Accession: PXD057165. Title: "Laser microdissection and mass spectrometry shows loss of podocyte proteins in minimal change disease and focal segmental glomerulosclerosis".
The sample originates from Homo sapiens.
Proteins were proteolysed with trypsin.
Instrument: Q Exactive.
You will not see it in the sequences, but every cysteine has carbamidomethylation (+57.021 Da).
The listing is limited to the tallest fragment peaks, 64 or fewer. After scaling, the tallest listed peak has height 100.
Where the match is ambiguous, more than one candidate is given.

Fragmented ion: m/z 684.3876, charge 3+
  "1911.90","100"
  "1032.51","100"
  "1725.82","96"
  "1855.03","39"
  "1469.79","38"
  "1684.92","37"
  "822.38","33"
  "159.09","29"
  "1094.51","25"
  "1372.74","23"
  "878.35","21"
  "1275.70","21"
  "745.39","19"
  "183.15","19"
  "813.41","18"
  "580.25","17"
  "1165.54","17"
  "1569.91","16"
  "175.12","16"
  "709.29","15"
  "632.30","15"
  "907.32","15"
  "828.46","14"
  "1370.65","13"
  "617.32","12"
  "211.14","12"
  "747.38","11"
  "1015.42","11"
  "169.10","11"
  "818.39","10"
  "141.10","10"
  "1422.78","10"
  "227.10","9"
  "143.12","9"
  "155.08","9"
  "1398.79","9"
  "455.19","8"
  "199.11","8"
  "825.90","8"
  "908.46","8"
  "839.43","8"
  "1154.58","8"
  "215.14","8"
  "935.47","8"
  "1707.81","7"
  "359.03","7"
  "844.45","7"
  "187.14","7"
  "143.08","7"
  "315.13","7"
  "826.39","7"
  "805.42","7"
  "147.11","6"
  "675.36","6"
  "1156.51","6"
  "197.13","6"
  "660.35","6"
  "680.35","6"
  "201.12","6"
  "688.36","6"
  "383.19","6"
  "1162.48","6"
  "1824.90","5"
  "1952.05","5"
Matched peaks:
* 175.12 = y1 +R
* 828.46 = y8
* 1569.91 = y15
* 1684.92 = y16 +D
* 1855.03 = y18 +GI
* 197.13 = b2 +VP
Top candidate: VPGIDATTK[+14.0157]LNVGAPDVTLR, outside chance